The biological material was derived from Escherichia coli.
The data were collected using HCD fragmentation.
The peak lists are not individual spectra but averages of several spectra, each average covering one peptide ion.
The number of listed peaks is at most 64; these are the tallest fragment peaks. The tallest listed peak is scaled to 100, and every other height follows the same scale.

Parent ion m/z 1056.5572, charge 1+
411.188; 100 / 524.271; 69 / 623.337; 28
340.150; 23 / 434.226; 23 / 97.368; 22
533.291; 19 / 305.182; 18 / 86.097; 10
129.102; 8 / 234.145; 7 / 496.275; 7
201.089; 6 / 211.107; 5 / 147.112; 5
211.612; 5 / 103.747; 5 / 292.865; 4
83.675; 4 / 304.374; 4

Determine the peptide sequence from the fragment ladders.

A neutral mass of 1055.550 Da follows from the precursor at m/z 1056.5572 with charge 1+.

y ladder (C-terminus first), start = water + proton (19.018):
y1 147.112: +128.094 = K
y2 234.145: +87.033 = S
y3 305.182: +71.037 = A
y4 434.226: +129.044 = E
y5 533.291: +99.065 = V
Last y ion to MH+: 523.27 = a gap, left open

b fragments, read from the N-terminus, starting with one proton (1.007):
b ion 211.107: +210.100 = a gap, left open
b ion 340.150: +129.043 = E
b ion 411.188: +71.038 = A
b ion 524.271: +113.083 = L/I
b ion 623.337: +99.066 = V

Reading, N- to C-terminus: {210.100}EALVEASK (unresolved stretches are given as masses). Any L could be I.

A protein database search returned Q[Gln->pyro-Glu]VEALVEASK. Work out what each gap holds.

210.100 = Q[Gln->pyro-Glu]V (calculated 210.100)
Its calculated mass is 1055.550 Da, and the precursor gives 1055.550.

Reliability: 0.99
Peaks accounted for:
mz,ion
86.10,imm. L/I
129.10,y1-H2O
147.11,y1
201.09,internal EA
211.11,b2
234.15,y2
305.18,y3
340.15,b3
411.19,b4
434.23,y4
496.28,a5
524.27,b5
533.29,y5
623.34,b6